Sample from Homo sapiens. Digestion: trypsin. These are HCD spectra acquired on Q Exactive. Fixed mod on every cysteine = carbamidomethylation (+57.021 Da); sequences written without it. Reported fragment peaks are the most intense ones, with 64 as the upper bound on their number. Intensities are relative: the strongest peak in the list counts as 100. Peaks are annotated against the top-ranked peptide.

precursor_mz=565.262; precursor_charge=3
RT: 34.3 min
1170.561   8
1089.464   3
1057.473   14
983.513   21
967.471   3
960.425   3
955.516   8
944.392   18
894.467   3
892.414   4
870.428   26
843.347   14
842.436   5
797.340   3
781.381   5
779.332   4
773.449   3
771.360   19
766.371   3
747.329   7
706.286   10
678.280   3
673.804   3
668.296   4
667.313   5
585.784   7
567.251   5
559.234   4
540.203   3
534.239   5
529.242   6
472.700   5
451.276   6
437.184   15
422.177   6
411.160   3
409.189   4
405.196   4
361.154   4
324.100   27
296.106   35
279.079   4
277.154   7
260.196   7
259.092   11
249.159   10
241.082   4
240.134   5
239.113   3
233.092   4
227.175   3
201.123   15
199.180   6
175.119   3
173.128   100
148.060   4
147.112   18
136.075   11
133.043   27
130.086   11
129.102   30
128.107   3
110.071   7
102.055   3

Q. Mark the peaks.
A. 173.128 a(2), 296.106 int CY-CO, 324.100 int CY, 133.043 immonium C(cam), 944.392 y(8), 437.184 int LCY, 201.123 b(2), 1057.473 y(9), 843.347 y(7), 259.092 y(2)-H2O, 136.075 immonium Y, 706.286 y(6), 249.159 int YI-CO, 1170.561 y(10), 110.071 immonium H, 585.784 y(10)++, 747.329 y(12)++, 277.154 int YI, 422.177 y(7)++, 529.242 y(9)++, 199.180 int II-CO, 472.700 y(8)++, 667.313 y(11)++, 534.239 y(4), 405.196 y(3), 361.154 b(3), 148.060 y(1), 411.160 int THGD, 239.113 int TH, 102.055 immonium E, 227.175 int II

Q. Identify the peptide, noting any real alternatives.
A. SLCYIITHGDEKEE (99%)

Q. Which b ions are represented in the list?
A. b2 and b3.

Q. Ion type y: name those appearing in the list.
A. y1, y3, y4, y6, y7, y8, y9, y10, y11 and y12.